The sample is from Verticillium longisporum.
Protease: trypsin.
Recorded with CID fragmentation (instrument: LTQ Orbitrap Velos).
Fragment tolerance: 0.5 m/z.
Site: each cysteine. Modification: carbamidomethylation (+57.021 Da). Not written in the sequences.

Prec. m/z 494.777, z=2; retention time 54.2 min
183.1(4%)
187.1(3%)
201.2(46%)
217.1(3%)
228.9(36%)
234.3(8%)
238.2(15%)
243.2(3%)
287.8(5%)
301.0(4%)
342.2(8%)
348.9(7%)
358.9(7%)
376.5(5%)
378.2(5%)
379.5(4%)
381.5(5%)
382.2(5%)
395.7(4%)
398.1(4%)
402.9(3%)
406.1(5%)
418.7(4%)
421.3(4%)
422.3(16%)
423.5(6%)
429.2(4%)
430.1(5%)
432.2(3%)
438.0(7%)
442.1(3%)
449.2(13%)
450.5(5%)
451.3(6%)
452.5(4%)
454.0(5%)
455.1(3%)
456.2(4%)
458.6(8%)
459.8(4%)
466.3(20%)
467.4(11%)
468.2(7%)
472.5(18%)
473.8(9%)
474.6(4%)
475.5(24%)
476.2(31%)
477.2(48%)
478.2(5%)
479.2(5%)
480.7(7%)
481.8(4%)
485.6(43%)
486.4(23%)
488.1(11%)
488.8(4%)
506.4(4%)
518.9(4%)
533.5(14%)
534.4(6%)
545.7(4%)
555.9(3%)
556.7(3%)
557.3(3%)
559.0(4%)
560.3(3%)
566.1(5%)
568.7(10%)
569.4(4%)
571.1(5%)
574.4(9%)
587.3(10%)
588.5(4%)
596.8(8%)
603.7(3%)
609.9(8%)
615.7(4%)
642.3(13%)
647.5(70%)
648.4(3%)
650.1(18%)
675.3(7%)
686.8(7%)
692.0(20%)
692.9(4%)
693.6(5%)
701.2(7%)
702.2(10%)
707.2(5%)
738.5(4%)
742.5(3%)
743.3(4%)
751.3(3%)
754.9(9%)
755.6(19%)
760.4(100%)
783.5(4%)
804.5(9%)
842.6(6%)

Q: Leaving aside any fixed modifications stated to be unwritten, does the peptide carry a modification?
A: None to report.

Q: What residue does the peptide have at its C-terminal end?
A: Residue: lysine (K).

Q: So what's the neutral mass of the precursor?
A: A neutral mass of 987.539 Da follows from (m/z − 1.00728) × 2.

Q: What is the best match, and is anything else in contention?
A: DLINWLSK [high, 98%]

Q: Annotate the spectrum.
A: a2 = 201.2, b2 = 228.9, y2 = 234.3, b3 = 342.2, precursor-H2O++ = 485.6, y4 = 533.5, y4 iso1 = 534.4, b5 = 642.3, y5 = 647.5, y5 iso1 = 648.4, b6-NH3 = 738.5, b6 = 755.6, y6 = 760.4, b7 = 842.6

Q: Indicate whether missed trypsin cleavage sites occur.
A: There are none.

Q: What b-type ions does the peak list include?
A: b2, b3, b5, b6 and b7.